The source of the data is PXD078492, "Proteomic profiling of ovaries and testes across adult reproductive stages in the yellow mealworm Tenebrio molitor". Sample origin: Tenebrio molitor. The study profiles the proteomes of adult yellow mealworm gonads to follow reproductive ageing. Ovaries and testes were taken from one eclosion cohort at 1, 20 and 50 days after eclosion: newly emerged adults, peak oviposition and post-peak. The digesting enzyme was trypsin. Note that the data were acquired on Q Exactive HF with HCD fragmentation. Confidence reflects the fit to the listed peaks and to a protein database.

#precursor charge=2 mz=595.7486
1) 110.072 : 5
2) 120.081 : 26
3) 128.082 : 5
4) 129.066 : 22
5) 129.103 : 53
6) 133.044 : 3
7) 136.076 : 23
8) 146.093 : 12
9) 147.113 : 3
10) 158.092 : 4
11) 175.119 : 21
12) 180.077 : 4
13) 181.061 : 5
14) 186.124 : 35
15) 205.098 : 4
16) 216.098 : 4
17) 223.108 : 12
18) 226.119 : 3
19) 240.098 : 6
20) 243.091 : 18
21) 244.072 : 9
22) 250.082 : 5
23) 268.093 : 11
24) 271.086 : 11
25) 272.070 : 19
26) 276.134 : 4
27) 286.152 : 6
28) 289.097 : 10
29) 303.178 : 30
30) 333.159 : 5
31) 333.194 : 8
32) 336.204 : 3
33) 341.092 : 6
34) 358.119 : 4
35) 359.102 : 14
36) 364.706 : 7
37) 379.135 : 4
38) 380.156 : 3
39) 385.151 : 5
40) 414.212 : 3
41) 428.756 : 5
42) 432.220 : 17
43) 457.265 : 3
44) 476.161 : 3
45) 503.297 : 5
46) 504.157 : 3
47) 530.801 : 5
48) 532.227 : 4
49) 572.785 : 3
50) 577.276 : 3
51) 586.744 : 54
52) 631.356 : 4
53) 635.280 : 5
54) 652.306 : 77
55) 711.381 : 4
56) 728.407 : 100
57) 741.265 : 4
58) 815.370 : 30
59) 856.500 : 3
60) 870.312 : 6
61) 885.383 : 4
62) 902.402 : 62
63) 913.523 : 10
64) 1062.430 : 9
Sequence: QC[+57.0215]SYGYEQR (confidence 99%)
PTMs: carbamidomethylation on C2
Formula: C49H71N15O18S
Error: +0.4 ppm
Explained intensity: 49%
Backbone bonds with an ion: 7 of 8
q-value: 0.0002
Protein match: Oxidoreductase YrbE (GEV33_010010, A0A8J6HFN3)
Location: 276-284
Species: Tenebrio molitor
Precursor neutral mass: 1189.483 Da
Residues whose order the peaks leave open: G5-Y6
Peak identities: 652.31 y5, 902.40 y7, 586.74 precursor-18^2, 303.18 y2, 815.37 y6, 136.08 immonium Y, 175.12 y1, 272.07 b2-17, 432.22 y3, 359.10 b3-17, 271.09 b2-18, 289.10 b2, 1062.43 y8, 870.31 b7-18, 286.15 y2-17, 635.28 y5-17, 358.12 b3-18, 158.09 y1-17, 885.38 y7-17, 741.27 b6-18, 133.04 immonium C(cam), 577.28 y4-18, 414.21 y3-18